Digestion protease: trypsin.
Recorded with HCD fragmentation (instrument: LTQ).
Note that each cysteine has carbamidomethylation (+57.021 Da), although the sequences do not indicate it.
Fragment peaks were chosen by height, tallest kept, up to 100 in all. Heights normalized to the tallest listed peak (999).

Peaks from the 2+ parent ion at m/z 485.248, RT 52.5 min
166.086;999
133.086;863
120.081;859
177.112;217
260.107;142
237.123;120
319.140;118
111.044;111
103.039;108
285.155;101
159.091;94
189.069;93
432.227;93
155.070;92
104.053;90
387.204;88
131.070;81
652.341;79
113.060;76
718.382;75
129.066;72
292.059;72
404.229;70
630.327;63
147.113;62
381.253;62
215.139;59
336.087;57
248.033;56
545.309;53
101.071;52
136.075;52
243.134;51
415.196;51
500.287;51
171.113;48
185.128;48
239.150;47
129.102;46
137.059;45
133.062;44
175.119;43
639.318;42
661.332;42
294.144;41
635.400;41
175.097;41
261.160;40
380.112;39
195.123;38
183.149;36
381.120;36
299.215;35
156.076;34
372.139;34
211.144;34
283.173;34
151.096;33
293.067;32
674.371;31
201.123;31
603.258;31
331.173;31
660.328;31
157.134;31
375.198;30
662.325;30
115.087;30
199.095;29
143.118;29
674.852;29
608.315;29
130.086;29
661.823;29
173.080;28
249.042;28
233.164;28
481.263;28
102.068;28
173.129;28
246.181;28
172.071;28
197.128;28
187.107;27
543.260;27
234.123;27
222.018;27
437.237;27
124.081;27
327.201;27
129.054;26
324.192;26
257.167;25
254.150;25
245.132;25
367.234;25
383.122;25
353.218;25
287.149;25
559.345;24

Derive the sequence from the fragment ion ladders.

Converting the precursor at m/z 485.248 (2+) to neutral mass gives 968.481 Da.

The y ions, taken from the C-terminus, build up from water plus a proton (19.018):
y1 166.086: +147.068 = F
y2 237.123: +71.037 = A
y3 294.144: +57.021 = G
Whole peptide (MH+) minus the last y ion: 675.34 = unidentified residues

b ions in order from the N-terminus, measured from a proton (1.007):
b2 171.113: +170.106 = a gap (could be A + V, or G + L/I, in either order)
b3 285.155: +114.042 = N
b4 432.227: +147.072 = F
b5 545.309: +113.082 = L/I

b 545.309 plus y 294.144 differs from the neutral mass plus two protons by 131.04 = M

So far the sequence reads (170.106 Da)NFLMGAF, with masses in place of the unread parts. Read L as L or I.

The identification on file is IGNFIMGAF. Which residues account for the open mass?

170.106 = IG (calculated 170.106)
Its calculated mass is 968.479 Da, and the precursor gives 968.481.

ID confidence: very strong
Marked peaks:
y1: 166.09
imm(F): 120.08
int MGA: 260.11
y2: 237.12
int GNF: 319.14
b3: 285.16
b4: 432.23
imm(M): 104.05
a4: 404.23
b5: 545.31
b4-NH3: 415.20
b2: 171.11
y3: 294.14
a2: 143.12